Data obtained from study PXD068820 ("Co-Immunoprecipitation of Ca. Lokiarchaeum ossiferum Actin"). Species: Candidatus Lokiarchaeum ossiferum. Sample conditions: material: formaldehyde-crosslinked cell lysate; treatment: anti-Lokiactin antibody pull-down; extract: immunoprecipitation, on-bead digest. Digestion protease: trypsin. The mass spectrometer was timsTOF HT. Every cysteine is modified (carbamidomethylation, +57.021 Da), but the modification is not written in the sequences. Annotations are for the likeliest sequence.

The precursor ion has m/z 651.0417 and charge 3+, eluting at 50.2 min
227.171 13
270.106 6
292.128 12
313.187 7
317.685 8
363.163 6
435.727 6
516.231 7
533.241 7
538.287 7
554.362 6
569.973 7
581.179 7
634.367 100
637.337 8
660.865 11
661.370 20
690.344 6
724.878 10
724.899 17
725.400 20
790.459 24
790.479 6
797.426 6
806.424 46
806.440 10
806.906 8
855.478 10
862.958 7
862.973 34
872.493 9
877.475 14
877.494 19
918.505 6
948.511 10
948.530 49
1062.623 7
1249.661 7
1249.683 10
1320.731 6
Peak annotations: 227.171 b2, 317.685 y5²⁺, 634.367 y5, 660.865 y13²⁺, 790.459 y7, 797.426 y15-H2O²⁺, 806.440 y15²⁺, 862.973 y16²⁺, 877.494 y8, 948.530 y9, 1249.683 y12, 1320.731 y13
Match: LLIYKASTLASGVPSRFK (90%)
Mods: none | Elemental formula: C91H151N23O24 | Precursor error: -13.8 ppm | Backbone bonds with an ion: 8 of 17